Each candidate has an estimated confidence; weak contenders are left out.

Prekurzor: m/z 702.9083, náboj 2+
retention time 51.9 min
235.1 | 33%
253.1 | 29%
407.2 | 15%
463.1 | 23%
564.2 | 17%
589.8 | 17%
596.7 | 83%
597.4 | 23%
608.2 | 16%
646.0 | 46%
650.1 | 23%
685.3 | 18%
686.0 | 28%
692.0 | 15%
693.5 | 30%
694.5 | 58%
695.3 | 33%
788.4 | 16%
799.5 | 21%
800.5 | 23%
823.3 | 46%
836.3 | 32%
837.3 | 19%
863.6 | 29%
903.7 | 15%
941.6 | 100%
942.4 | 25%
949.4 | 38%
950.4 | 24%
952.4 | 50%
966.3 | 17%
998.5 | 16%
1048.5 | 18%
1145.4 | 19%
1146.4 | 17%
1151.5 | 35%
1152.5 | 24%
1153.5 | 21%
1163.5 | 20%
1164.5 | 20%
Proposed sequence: KLDVLSNEVFIK (confident, 99%)
Monoisotopic mass: 1403.8024 Da; Mass error: -0.3 ppm; Explained intensity: 19%; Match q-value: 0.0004
Matched peaks: 407.2 -> y3 | 836.3 -> y7 | 837.3 -> y7 iso1 | 949.4 -> y8 | 950.4 -> y8 iso1 | 998.5 -> b9 | 1048.5 -> y9 | 1145.4 -> b10 | 1146.4 -> b10 iso1 | 1163.5 -> y10

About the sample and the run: Digested with trypsin. How were the ions fragmented? By CID. Fragments were measured at unit resolution, so match them within 0.5 m/z.